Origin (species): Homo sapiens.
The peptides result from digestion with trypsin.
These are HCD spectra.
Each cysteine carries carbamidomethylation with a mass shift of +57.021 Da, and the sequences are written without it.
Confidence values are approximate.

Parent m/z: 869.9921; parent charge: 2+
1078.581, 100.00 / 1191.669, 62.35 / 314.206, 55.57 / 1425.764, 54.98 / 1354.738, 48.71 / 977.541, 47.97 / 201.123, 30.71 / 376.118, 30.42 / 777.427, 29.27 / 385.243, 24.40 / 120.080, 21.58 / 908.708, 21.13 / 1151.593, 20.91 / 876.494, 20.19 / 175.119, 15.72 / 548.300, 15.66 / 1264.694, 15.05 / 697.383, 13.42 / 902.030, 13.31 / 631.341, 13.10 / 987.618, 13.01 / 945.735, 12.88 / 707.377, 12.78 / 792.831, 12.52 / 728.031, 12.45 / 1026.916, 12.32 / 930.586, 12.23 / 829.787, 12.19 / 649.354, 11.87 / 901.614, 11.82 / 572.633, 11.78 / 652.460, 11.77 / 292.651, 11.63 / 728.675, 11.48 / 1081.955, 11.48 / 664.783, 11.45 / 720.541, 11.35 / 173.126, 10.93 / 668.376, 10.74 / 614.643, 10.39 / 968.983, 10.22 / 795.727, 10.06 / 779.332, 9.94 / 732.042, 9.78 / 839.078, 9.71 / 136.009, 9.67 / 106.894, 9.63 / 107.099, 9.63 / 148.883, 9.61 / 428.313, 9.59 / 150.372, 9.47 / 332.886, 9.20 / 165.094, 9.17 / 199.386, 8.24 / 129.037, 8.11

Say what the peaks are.
173.126 is a2; 175.119 is y1; 201.123 is b2; 314.206 is b3; 385.243 is b4; 548.300 is b5; 777.427 is y6; 876.494 is y7; 977.541 is y8; 1078.581 is y9; 1191.669 is y10; 1354.738 is y11; 1425.764 is y12

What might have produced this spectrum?
1) SLIAYLTTVTTWTIR (99%)

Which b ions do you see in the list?
b2, b3, b4 and b5.

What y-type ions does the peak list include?
y1, y6, y7, y8, y9, y10, y11 and y12.

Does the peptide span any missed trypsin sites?
It has none.